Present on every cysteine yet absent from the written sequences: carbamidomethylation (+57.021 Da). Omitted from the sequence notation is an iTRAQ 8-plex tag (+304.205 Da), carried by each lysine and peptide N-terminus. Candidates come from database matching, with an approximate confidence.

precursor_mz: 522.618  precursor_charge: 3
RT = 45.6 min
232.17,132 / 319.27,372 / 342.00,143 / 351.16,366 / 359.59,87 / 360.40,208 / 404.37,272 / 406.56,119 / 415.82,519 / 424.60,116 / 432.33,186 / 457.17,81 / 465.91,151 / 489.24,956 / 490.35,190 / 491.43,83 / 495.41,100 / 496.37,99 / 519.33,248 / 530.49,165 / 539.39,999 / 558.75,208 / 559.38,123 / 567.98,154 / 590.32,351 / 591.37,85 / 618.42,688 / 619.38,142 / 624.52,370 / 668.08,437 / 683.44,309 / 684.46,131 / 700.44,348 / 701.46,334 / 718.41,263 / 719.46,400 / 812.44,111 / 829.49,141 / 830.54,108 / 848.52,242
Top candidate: VDVTEQTGLSGR (confident, 99%)
Formula: C58[13C]7H112N19[15N]O24; Explained intensity: 67%; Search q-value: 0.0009; Measured neutral mass: 1564.832 Da; Residues whose order the peaks leave open: G11-R12
Assignments:
y2	232.17
y3	319.27
y4	432.33
y5	489.24
y6	590.32
y7	718.41
y7(2+)	359.59
b1	404.37
b2	519.33
b3	618.42
b4	719.46
b5	848.52
b7(2+)	539.39
b8(2+)	567.98
b9(2+)	624.52
b10(2+)	668.08
y8-H2O	829.49
y9-H2O(2+)	465.91
b7-H2O(2+)	530.49
y5 M+1	490.35
y6 M+1	591.37
b3 M+1	619.38

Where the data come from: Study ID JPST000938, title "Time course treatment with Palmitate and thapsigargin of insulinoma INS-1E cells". The biological source of the sample is Rattus rattus. Sample details: material: INS-1E insulinoma cells; strain: INS-1E. Proteins were proteolysed with trypsin. Peptides were fragmented with CID and the spectra were recorded on LTQ Orbitrap Velos. MS2 resolution: low (0.5 m/z tolerance).